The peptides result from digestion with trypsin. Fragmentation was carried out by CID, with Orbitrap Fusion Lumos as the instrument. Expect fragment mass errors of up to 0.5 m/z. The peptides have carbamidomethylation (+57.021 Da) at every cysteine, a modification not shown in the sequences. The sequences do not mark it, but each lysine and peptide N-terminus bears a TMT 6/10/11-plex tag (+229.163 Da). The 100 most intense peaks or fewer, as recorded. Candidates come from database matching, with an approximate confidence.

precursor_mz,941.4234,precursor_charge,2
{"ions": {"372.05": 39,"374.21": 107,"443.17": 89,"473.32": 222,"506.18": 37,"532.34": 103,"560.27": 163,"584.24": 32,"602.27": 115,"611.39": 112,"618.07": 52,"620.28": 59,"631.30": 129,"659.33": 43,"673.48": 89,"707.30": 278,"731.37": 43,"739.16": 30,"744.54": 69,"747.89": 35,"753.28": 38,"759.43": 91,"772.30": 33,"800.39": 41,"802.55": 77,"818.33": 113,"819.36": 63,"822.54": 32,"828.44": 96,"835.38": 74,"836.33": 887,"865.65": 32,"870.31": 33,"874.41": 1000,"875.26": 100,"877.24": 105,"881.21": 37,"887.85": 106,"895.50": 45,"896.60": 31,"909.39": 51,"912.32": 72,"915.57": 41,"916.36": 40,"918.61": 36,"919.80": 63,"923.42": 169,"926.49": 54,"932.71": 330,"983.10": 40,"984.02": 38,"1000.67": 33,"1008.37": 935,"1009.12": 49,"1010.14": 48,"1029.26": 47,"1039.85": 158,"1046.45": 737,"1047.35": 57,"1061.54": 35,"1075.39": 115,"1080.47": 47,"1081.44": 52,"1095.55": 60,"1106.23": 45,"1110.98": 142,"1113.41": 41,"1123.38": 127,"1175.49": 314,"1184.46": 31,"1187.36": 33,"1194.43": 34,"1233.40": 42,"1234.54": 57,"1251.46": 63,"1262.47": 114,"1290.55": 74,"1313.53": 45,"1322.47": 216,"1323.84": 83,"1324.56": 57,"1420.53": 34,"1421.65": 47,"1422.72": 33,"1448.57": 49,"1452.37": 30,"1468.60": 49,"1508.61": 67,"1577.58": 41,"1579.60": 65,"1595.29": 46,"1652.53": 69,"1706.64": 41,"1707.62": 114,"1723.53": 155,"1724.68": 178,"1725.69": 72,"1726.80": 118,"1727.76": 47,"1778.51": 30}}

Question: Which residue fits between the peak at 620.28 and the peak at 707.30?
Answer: They sit 87.02 apart, and that matches serine (S) (residue mass 87.03).

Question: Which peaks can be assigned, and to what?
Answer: y_4 (620.28), y_5 (707.30), y_6 (836.33), y_8 (1008.37), y_9 (1123.38), y_10 (1251.46), y_11 (1322.47), y_12 (1508.61), b_2 (374.21), b_3 (560.27), b_4 (631.30), b_5 (759.43), b_6 (874.41), b_8 (1046.45), b_9 (1175.49), b_10 (1262.47), b_11 (1448.57), b_12 (1579.60), b_13 (1707.62), y_4-H2O (602.27), y_6-H2O (818.33), y_10-H2O (1233.40), y_13-H2O (1577.58), a_3 (532.34), a_5 (731.37), precursor-H2O++ (932.71), b_6 isotope (875.26), b_8 isotope (1047.35)

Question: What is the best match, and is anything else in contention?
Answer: GSWAQDGDESWMQR
P(correct): 99%

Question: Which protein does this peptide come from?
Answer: Lysine-specific demethylase 2A (KDM2A, Q9Y2K7), residues 882 to 895.

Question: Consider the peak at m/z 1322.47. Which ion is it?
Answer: m/z 1322.47 = y_11; the last 11 residues (AQDGDESWMQR), charge 1+.

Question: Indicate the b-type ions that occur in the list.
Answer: b2, b3, b4, b5, b6, b8, b9, b10, b11, b12 and b13.